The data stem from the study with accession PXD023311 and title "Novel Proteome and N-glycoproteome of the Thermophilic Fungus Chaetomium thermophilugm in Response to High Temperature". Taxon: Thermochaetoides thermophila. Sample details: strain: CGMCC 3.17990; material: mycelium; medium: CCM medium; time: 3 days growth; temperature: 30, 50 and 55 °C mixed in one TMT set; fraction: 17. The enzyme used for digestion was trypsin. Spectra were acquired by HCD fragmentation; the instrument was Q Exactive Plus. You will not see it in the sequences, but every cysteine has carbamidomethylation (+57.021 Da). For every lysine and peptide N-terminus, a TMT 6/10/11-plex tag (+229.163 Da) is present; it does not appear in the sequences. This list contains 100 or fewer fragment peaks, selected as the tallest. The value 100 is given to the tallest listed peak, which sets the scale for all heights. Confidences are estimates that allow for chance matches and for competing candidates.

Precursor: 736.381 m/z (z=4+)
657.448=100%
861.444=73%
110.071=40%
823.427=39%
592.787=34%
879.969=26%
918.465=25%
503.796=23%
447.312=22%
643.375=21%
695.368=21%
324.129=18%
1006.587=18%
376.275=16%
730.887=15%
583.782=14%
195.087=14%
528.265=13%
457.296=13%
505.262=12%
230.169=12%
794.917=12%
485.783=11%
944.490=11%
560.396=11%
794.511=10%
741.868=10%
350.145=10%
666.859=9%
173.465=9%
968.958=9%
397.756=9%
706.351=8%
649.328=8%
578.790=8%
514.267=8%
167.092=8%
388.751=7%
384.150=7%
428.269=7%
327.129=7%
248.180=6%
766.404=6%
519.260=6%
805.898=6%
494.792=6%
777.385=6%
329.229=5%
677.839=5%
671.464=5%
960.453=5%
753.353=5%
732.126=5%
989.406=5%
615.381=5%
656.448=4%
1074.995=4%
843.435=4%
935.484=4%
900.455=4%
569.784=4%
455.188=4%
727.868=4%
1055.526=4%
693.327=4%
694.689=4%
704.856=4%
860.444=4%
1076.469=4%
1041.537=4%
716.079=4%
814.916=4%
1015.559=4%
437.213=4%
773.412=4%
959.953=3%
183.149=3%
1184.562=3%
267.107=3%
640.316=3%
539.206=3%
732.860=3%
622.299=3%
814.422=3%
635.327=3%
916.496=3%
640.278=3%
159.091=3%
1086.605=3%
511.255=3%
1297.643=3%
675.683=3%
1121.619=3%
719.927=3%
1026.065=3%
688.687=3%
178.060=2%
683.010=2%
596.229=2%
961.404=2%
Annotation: imm H = 110.071; imm W = 159.091; int. GH-CO = 167.092; int. GH = 195.087; intact tag = 230.169; int. HE = 267.107; int. GHE = 324.129; int. PND = 327.129; y4++ = 329.229; int. PDH = 350.145; y1 = 376.275; int. GPND = 384.150; y5++ = 397.756; int. GHEI = 437.213; y2 = 447.312; b3 = 457.296; y7-H2O++ = 494.792; y7++ = 503.796; b7-H2O++ = 519.260; b7++ = 528.265; int. PNDPD = 539.206; y3 = 560.396; b8-H2O++ = 583.782; b8++ = 592.787; a4 = 615.381; b4 = 643.375; b9++ = 649.328; y4 = 657.448; y10++ = 666.859; y18+++ = 675.683; b10++ = 677.839; y19+++ = 694.689; y11++ = 695.368; b11++ = 706.351; y12++ = 730.887; prec-NH3++++ = 732.126; b12-H2O++ = 732.860; b12++ = 741.868; y13++ = 766.404; b13++ = 777.385; y5 = 794.511; y14++ = 794.917; b14++ = 805.898; y15-H2O++ = 814.422; y15-NH3++ = 814.916; y15++ = 823.427; b5-H2O = 843.435; b5 = 861.444; y16++ = 879.969; b6-H2O = 900.455; b6 = 918.465; y17-H2O++ = 935.484; y17++ = 944.490; b17-H2O++ = 959.953; b17-NH3++ = 960.453; b17++ = 968.958; y7 = 1006.587; y19++ = 1041.537; b7 = 1055.526; b19++ = 1074.995; y8 = 1121.619; b8 = 1184.562; b9 = 1297.643
Rank 1: VGAWW(+31.99)GHEIGGAAGPNDPDHPIAK
Certainty: good, 90%
Elemental formula: C127[13C]8H198N34[15N]2O38 | Explained intensity: 83% | Backbone bonds with an ion: 19 of 23 | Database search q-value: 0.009 | Taxon: Chaetomium thermophilum | Residues the ladder does not order: V1-A3, P15-N16, P18-D19